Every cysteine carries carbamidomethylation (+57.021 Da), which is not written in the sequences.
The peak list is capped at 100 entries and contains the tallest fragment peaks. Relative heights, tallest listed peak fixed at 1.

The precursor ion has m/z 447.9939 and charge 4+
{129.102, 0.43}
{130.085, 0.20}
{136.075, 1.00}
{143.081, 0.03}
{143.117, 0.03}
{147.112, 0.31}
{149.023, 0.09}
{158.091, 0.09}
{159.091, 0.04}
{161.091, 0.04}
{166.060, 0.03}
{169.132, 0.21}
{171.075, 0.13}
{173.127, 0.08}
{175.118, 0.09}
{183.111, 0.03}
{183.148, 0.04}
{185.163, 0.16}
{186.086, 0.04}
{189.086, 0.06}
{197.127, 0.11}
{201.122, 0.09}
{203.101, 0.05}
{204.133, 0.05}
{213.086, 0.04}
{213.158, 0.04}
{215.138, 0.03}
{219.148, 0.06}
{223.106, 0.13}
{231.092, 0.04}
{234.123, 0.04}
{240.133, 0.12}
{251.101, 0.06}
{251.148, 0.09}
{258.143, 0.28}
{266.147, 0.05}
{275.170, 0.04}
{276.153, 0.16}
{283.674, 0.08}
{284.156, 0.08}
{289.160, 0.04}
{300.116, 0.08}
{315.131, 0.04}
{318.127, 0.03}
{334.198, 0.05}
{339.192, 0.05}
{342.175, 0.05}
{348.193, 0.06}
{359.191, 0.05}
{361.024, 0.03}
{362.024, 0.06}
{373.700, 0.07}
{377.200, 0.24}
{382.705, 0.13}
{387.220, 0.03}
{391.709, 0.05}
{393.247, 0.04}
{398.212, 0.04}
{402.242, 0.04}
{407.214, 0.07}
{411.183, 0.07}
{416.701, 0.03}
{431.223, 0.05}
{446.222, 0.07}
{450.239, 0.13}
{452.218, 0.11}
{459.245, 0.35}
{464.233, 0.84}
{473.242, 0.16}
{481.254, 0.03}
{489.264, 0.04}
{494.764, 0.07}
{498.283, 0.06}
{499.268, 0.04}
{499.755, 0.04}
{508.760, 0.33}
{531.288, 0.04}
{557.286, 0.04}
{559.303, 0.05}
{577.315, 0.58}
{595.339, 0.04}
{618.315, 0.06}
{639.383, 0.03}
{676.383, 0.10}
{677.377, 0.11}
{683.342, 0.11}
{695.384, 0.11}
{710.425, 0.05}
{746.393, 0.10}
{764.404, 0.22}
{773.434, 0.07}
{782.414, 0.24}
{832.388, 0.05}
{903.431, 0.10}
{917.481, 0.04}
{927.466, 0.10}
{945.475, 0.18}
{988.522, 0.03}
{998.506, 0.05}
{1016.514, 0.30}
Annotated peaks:
147.112: y1 +K
276.153: y2 +E
377.200: y3 +T
464.233: y4 +S
577.315: y5 +I
289.160: y5++
676.383: y6 +V
773.434: y7 +P
387.220: y7++
251.148: b2 +IH
481.254: b4 +VM
695.384: b6 +LT
348.193: b6++
782.414: b7 +S
391.709: b7++
945.475: b8 +Y
473.242: b8++
1016.514: b9 +A
508.760: b9++
557.286: b10++ +P
129.102: y1-H2O
130.085: y1-NH3
258.143: y2-H2O
359.191: y3-H2O
446.222: y4-H2O
559.303: y5-H2O
677.377: b6-H2O
339.192: b6-H2O++
764.404: b7-H2O
382.705: b7-H2O++
927.466: b8-H2O
998.506: b9-H2O
499.755: b9-H2O++
917.481: a8
988.522: a9
161.091: internal TS-CO
169.132: internal PV-CO
171.075: internal TS-H2O
173.127: internal IS-CO
183.111: internal IS-H2O
185.163: internal VI-CO
189.086: internal TS
197.127: internal PV
201.122: internal IS
213.158: internal VI
215.138: internal LT
223.106: internal SY-CO
251.101: internal SY
300.116: internal STE-H2O
318.127: internal STE
431.223: internal YAPV
136.075: Imm-Y
Peptide: IHVMLTSYAPVISTEK (fair)
Measured neutral mass: 1787.946 Da

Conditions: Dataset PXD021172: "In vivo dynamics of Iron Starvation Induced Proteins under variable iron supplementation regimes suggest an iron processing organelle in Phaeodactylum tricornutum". In terms of species, the sample is from Phaeodactylum tricornutum. Conditions of this sample: material: cells. The sample was digested using trypsin. Run on Q Exactive Plus.